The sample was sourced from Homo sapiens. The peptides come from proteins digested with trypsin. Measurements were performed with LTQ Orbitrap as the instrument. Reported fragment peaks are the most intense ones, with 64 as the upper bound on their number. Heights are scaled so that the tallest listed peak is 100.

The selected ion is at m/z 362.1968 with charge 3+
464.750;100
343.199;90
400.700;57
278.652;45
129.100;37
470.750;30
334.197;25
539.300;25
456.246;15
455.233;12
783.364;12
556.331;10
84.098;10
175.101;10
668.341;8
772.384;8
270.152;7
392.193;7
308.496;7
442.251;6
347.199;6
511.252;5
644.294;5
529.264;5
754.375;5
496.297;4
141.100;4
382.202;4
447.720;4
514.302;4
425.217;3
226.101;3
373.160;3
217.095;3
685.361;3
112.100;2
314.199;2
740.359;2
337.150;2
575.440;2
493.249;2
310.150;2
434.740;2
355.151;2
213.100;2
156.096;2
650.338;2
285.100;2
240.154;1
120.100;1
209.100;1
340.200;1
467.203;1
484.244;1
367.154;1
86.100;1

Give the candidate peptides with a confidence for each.
(+57.02)-VKDEPQRR
P(correct): 0.85

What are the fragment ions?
{"129.100": "a1", "270.152": "y4-NH3^2", "314.199": "y2-NH3", "382.202": "b3-H2O", "392.193": "y6-NH3^2", "400.700": "y6^2", "442.251": "y3-NH3", "456.246": "y7-NH3^2", "464.750": "y7^2", "511.252": "b4-H2O", "529.264": "b4", "539.300": "y4-NH3", "556.331": "y4", "668.341": "y5-NH3", "685.361": "y5", "754.375": "b6", "783.364": "y6-NH3"}

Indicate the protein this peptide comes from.
Non-histone chromosomal protein HMG-17 (HMGN2, P05204), residues 17 to 24; the same sequence is also encoded elsewhere (other genes: 1).